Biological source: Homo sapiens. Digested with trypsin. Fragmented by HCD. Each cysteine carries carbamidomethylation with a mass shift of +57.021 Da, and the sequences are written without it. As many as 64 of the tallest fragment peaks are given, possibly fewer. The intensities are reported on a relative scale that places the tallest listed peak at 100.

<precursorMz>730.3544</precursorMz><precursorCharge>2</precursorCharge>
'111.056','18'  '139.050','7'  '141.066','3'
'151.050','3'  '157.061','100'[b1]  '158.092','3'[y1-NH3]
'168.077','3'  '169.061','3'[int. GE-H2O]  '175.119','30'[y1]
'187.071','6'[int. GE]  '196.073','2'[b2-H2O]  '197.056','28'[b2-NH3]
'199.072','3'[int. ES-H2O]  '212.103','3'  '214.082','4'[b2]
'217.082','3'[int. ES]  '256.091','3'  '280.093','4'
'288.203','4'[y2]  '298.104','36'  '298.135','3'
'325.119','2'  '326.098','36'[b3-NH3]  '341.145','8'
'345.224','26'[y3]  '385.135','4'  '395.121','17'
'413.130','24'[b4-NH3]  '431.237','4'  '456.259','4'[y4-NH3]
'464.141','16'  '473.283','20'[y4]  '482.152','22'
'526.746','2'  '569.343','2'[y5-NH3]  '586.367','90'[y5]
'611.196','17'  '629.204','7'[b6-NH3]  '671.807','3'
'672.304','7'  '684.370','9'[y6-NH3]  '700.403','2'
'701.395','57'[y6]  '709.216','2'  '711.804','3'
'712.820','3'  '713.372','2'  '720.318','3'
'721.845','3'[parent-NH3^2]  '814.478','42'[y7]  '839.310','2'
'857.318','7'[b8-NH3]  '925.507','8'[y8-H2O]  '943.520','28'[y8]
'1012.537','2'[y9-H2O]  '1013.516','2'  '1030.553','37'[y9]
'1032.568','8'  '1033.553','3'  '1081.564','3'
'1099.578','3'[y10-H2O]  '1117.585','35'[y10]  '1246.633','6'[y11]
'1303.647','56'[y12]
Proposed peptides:
#1 [Acetyl]-NGESSELDLQGIR (99%)
Formula: C59H98N18O25 | Mass error: -0.6 ppm | Share of listed intensity explained: 76% | Bonds covered: 12 of 12 | Taxon: Homo sapiens | Measured neutral mass: 1458.694 Da | Order taken from the database: none